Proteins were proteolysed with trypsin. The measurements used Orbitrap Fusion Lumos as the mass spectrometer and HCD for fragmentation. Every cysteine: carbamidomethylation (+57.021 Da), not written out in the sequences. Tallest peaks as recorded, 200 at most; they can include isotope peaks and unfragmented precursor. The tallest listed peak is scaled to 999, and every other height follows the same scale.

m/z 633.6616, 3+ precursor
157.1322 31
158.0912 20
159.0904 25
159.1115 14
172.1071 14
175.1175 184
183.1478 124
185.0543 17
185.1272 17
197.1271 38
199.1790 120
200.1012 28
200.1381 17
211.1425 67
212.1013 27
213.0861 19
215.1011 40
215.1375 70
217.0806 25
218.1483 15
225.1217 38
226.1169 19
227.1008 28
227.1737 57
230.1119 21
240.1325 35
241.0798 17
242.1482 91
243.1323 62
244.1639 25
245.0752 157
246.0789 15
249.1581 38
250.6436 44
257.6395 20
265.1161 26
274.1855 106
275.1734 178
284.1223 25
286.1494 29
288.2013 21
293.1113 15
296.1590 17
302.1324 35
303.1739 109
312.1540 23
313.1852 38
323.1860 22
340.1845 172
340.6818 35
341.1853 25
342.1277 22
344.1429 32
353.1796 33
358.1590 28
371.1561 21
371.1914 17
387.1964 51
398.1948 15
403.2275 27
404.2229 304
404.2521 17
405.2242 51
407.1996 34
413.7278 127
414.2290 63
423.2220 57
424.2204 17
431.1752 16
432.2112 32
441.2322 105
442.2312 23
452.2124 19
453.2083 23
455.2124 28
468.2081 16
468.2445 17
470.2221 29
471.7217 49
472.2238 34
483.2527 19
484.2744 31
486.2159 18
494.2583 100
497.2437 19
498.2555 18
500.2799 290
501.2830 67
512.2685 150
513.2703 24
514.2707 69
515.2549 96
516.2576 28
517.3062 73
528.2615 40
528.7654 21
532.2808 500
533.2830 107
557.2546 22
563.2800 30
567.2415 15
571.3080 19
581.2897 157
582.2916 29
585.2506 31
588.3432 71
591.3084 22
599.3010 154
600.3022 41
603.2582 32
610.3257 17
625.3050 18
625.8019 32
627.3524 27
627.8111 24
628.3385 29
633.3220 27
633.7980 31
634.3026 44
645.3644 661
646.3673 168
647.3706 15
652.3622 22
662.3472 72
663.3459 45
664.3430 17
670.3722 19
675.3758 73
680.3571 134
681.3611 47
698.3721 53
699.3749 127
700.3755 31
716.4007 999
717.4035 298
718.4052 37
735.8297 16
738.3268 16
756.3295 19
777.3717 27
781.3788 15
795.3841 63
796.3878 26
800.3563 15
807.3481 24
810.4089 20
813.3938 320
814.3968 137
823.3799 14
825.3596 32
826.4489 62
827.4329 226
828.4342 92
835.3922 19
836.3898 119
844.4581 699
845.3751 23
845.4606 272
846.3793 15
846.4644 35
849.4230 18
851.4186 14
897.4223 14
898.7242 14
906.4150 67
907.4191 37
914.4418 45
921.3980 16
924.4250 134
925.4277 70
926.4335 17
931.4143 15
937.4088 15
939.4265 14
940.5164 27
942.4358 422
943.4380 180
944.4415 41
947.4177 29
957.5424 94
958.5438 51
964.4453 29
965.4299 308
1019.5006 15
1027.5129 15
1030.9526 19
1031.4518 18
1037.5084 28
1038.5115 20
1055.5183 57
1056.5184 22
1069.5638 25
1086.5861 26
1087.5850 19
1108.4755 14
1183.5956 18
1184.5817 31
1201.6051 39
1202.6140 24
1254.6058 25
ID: PIETASVDELQALQTQR, probability 99%
PTMs: none
Mass error: -6.1 ppm
Precursor neutral mass: 1897.963 Da
Peak assignments: AL-CO internal 157.13, y1-NH3+ 158.09, QA-CO internal 172.11, y1+ 175.12, a2+ 183.15, AL internal 185.13, QA internal 200.10, b2+ 211.14, QT-H2O internal 212.10, VD internal 215.10, IE-CO internal 215.14, DE-CO internal 217.08, IE-H2O internal 225.12, QT internal 230.11, LQ internal 242.15, IE internal 243.13, DE internal 245.08, DE internal isotope 246.08, y4-H2O++ 257.64, ETA-H2O internal 284.12, y2-NH3+ 286.15, ETA internal 302.13, y2+ 303.17, LQA internal 313.19, y5++ 323.19, b3+ 340.18, b3+ isotope 341.19, VDE internal 344.14, ELQ-H2O internal 353.18, DEL internal 358.16, ELQ internal 371.19, y3-NH3+ 387.20, y3+ 404.22, y3+ isotope 405.22, y7-H2O++ 413.73, ALQT internal 414.23, b4-H2O+ 423.22, SVDE internal 431.18, b4+ 441.23, b4+ isotope 442.23, a5+ 484.27, DELQ internal 486.22, b5-H2O+ 494.26, b5+ 512.27, b5+ isotope 513.27, y4-H2O+ 514.27, y4-NH3+ 515.25, y4-NH3+ isotope 516.26, y4+ 532.28, y4+ isotope 533.28, a6+ 571.31, b6-H2O+ 581.29, b6-H2O+ isotope 582.29, b6+ 599.30, b6+ isotope 600.30, y5-H2O+ 627.35, y5-NH3+ 628.34, y5+ 645.36, y5+ isotope 646.37, y5+ 2nd isotope 647.37, a7+ 670.37, b7-H2O+ 680.36, b7-H2O+ isotope 681.36, b7+ 698.37, y6-NH3+ 699.37, y6-NH3+ isotope 700.38, y6+ 716.40, y6+ isotope 717.40, y6+ 2nd isotope 718.41, b8-H2O+ 795.38, b8-H2O+ isotope 796.39, b8+ 813.39, b8+ isotope 814.40, y7-H2O+ 826.45, y7-NH3+ 827.43, y7-NH3+ isotope 828.43, y7+ 844.46, y7+ isotope 845.46, y7+ 2nd isotope 846.46, a9+ 914.44, b9-H2O+ 924.43, b9-H2O+ isotope 925.43, b9-H2O+ 2nd isotope 926.43, y8-NH3+ 940.52, b9+ 942.44, b9+ isotope 943.44, b9+ 2nd isotope 944.44, y8+ 957.54, y8+ isotope 958.54, b10-H2O+ 1037.51, b10-H2O+ isotope 1038.51, b10+ 1055.52, b10+ isotope 1056.52, y9-NH3+ 1069.56, y9+ 1086.59, y9+ isotope 1087.59, y10-NH3+ 1184.58, y10+ 1201.61, y10+ isotope 1202.61, b12+ 1254.61